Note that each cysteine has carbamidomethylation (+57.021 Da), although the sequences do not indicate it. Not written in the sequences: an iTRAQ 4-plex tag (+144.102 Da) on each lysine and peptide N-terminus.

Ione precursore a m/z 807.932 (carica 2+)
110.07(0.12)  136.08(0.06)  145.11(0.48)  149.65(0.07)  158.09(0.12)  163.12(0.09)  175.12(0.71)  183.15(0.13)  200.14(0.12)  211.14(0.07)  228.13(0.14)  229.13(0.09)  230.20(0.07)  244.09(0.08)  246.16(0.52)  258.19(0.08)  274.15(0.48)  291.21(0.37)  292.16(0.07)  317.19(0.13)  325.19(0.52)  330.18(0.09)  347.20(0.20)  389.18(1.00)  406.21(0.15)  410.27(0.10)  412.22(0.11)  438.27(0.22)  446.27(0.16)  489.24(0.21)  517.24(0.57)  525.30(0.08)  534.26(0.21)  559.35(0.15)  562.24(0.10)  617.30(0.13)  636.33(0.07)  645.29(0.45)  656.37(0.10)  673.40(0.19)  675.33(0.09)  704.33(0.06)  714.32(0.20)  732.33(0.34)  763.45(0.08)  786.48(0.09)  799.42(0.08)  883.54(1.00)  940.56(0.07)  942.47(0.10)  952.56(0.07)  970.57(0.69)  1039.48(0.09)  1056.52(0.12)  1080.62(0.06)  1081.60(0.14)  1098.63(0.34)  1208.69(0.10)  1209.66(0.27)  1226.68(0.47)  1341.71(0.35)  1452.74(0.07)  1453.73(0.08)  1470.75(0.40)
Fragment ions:
  175.12 y1
  246.16 y2
  347.20 y3
  446.27 y4
  559.35 y5
  673.40 y6
  786.48 y7
  883.54 y8
  970.57 y9
  1098.63 y10
  1226.68 y11
  1341.71 y12
  274.15 b1
  389.18 b2
  517.24 b3
  645.29 b4
  732.33 b5
  942.47 b7
  158.09 y1-NH3
  229.13 y2-NH3
  330.18 y3-NH3
  656.37 y6-NH3
  952.56 y9-H2O
  1080.62 y10-H2O
  1081.60 y10-NH3
  1209.66 y11-NH3
  714.32 b5-H2O
  1039.48 b8-NH3
  489.24 a3
  617.30 a4
  704.33 a5
  799.42 parent-NH3^2
  183.15 int PI-CO
  200.14 int IN-CO
  211.14 int PI
  228.13 int IN
  244.09 int N[+0.9840]Q
  325.19 int PIN
  412.22 int SPIN
  438.27 int PINI
  145.11 tag ion
Interpretation: EN[+0.9840]QQSPINIVTAR
Confidence: 0.99
Mods: deamidation on N2
Molecular formula: C65[13C]3H115N20[15N]O24
Monoisotopic mass: 1613.8495 Da
Intensity explained: 80%
Bond coverage: 12 of 12
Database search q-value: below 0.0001
Neutral mass: 1613.849 Da
Order taken from the database: none

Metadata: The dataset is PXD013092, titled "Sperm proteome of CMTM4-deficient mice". Derived from Mus musculus. Sample conditions: material: sperm; itraq mix: Cmtm4 knockout and wild type. Proteins were proteolysed with trypsin. Spectrometer: Q Exactive.